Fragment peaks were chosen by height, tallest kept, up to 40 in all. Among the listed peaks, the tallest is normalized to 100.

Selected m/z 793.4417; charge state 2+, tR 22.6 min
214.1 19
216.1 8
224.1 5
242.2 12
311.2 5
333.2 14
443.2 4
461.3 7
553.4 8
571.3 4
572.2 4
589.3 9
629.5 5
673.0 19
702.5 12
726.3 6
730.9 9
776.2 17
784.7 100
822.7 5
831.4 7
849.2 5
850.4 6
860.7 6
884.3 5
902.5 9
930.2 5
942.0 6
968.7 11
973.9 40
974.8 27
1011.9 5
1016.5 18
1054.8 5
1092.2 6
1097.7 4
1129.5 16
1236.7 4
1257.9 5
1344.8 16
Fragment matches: 333.2 y2 +WK, 461.3 y3 +Q, 589.3 y4 +Q, 702.5 y5 +I, 831.4 y6 +E, 902.5 y7 +A, 1016.5 y8 +N, 1129.5 y9 +L, 1257.9 y10 +K, 629.5 y10++, 1344.8 y11 +S, 673.0 y11++, 242.2 b2 +QI, 571.3 y4-H2O, 572.2 y4-NH3, 224.1 b2-H2O, 311.2 b3-H2O, 553.4 b5-NH3, 1236.7 b11-NH3, 214.1 a2, 1097.7 a10, 784.7 precursor-H2O++
Proposed peptides:
1) QISKLNAEIQQWK - confident, 99%
Modifications: none
Formula: C71H116N20O21
Precursor error: +4.1 ppm
Share of listed intensity explained: 63%
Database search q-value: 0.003
Protein's organism: Caenorhabditis elegans
Observed mass: 1584.869 Da
Order taken from the database: Q1-I2, W12-K13

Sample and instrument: Source organism: Caenorhabditis elegans. Sample details: strain: N2; genotype: wild type; material: whole worms; time: young adult; extract: amyloid enrichment (water-recovered, NaCl-precipitated insoluble fraction). Protease for the digest: trypsin. The peptide ions were fragmented by HCD; the mass spectrometer was Orbitrap Fusion Lumos. Fragment m/z values are accurate only to about 0.5.